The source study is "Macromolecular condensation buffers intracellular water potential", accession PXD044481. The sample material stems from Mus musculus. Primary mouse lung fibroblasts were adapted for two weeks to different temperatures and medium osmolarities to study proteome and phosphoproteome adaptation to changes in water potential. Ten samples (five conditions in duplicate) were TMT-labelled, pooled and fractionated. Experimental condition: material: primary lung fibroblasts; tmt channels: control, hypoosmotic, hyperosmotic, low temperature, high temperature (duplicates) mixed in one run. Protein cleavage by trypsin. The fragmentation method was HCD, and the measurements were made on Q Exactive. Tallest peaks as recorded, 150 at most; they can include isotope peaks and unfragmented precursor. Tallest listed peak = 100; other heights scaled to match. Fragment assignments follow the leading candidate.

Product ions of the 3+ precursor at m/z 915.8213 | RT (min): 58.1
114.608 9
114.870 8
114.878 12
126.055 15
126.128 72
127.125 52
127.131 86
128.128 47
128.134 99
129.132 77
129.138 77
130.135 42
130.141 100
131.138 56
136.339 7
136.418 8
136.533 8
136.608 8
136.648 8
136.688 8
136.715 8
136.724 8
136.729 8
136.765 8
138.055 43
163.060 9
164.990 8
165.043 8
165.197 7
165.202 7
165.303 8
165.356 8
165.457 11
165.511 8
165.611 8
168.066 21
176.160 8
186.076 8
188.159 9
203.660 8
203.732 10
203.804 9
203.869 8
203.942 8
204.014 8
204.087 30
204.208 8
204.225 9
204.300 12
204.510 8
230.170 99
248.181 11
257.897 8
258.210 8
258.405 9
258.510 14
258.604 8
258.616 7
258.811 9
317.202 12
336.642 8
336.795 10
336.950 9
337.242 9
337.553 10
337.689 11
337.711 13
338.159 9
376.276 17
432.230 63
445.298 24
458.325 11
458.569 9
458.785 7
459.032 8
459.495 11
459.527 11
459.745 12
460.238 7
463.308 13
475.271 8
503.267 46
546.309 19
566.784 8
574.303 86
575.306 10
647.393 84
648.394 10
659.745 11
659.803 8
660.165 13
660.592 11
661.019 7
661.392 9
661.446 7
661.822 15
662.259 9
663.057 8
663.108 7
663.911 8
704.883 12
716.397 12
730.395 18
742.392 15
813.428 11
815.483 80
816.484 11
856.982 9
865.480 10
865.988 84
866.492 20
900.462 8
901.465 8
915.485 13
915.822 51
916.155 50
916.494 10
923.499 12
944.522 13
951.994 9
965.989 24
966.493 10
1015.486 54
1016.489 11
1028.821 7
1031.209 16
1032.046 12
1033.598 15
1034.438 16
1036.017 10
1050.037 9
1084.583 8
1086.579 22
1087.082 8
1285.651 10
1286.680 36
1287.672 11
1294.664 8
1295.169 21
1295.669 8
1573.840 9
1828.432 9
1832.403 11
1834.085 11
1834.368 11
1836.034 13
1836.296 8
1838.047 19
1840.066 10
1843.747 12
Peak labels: y1 = 376.276, y2 = 463.308, y4 = 647.393, y6 = 815.483, y7 = 944.522, y11 = 1286.680, y13++ = 865.988, y14++ = 923.499, y18++ = 1086.579, b1 = 317.202, b2 = 432.230, b3 = 503.267, b4 = 574.303, b6 = 742.392, b7 = 813.428, b8 = 900.462, b9 = 1015.486, b11++ = 730.395, b15++ = 901.465, b16++ = 965.989, b18++ = 1050.037, y2-H2O = 445.298, y9-H2O = 1084.583, y13-H2O++ = 856.982, a3 = 475.271, a4 = 546.309, parent+++ = 915.822, whole tag = 230.170, reporter = 126.128, reporter = 127.125, reporter = 127.131, reporter = 128.128, reporter = 128.134, reporter = 129.132, reporter = 129.138, reporter = 130.135, reporter = 130.141, reporter = 131.138, b4 iso1 = 575.306, y4 iso1 = 648.394, y6 iso1 = 816.484, y13++ iso1 = 866.492, parent+++ iso1 = 916.155, parent+++ iso2 = 916.494, b16++ iso1 = 966.493, b9 iso1 = 1016.489, y18++ iso1 = 1087.082, y11 iso1 = 1287.672
Sequence: [TMT6plex]-SDAAPAASDSK[TMT6plex]PSSAEPAPSSK[TMT6plex]
Probability correct: 99%
PTMs: a TMT 6/10/11-plex tag on the N-terminus, a TMT 6/10/11-plex tag on K11 and a TMT 6/10/11-plex tag on K22
Chemical formula: C108[13C]12H196N27[15N]3O42
Calculated monoisotopic mass: 2744.4437 Da
Intensity explained: 63%
Backbone bonds with an ion: 14 of 21
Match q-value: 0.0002
Source protein: Brain acid soluble protein 1 (Basp1, Q91XV3)
Residues: 160-181
Taxon: Mus musculus
Measured neutral mass: 2744.442 Da